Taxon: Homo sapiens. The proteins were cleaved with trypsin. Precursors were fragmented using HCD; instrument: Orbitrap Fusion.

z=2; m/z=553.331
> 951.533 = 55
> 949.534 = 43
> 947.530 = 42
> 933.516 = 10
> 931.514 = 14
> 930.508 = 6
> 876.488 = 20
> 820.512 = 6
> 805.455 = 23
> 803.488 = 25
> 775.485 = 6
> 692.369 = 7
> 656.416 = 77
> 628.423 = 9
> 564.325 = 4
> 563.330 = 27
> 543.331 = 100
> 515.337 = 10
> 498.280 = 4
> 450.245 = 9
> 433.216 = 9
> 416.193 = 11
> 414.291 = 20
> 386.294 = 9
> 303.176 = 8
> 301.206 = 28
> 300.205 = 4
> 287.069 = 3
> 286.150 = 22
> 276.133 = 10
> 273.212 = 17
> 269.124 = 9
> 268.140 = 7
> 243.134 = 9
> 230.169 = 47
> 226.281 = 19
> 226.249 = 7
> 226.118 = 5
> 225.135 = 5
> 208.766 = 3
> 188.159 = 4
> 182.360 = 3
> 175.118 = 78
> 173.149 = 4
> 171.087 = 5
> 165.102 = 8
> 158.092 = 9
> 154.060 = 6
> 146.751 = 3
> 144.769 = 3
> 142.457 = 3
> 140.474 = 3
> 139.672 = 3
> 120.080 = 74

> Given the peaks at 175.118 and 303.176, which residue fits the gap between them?
Gap 128.058: glutamine (Q), residue mass 128.059.

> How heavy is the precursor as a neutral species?
Multiplying (m/z − 1.00728) by 2 gives a neutral mass of 1104.647 Da.

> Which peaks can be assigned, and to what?
m/z 175.118: y1
m/z 303.176: y2
m/z 450.245: y3
m/z 563.330: y4
m/z 692.369: y5
m/z 805.455: y6
m/z 301.206: b1
m/z 414.291: b2
m/z 543.331: b3
m/z 656.416: b4
m/z 803.488: b5
m/z 158.092: y1-17
m/z 286.150: y2-17
m/z 433.216: y3-17
m/z 273.212: a1
m/z 386.294: a2
m/z 515.337: a3
m/z 628.423: a4
m/z 775.485: a5
m/z 243.134: internal IE
m/z 276.133: internal FQ
m/z 120.080: immonium F
m/z 230.169: cleaved tag

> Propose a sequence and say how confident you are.
  [TMT6plex]-AIELFQR (high)